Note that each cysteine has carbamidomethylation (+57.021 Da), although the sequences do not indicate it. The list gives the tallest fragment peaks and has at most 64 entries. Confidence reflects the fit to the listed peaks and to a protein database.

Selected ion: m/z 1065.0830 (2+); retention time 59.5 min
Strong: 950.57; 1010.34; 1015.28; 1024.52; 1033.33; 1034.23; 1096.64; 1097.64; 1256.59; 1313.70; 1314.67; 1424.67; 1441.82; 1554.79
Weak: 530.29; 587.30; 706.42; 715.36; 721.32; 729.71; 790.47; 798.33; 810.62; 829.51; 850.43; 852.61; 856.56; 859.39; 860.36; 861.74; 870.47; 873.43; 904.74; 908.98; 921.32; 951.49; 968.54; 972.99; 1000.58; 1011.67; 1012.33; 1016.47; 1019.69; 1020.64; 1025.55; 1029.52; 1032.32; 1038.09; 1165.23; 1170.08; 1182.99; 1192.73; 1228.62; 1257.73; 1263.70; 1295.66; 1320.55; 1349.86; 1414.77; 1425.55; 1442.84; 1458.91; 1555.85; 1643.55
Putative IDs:
1. LAVQYLQGCPFHGATLLLK, 99%
Modifications: only the fixed ones | Chemical formula: C99H157N25O25S | Precursor mass error: +0.5 ppm | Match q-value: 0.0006 | Protein's organism: Trypanosoma cruzi | Observed mass: 2128.151 Da | Order not shown by the fragments: L1-A2, V3-Y5, P10-F11, G13-A14, T15-K19
Fragment annotation: 587.30 y5; 715.36 y7; 852.61 y8; 1096.64 y10; 1256.59 y11; 1313.70 y12; 1441.82 y13; 1554.79 y14; 972.99 y17(2+); 873.43 b8; 1033.33 b9; 1414.77 b12; 1295.66 y12-H2O; 798.33 b7-H2O; 856.56 b8-NH3; 1097.64 y10+i; 1257.73 y11+i; 1314.67 y12+i; 1442.84 y13+i; 1555.85 y14+i

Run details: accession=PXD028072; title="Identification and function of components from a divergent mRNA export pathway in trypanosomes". The sample was obtained from Trypanosoma cruzi Dm28c. Sample conditions: strain: Dm28c; treatment: pull-down bait TcSub2. Digestion: trypsin. The mass spectrometer was LTQ Orbitrap XL ETD. MS2 resolution: low (0.5 m/z tolerance).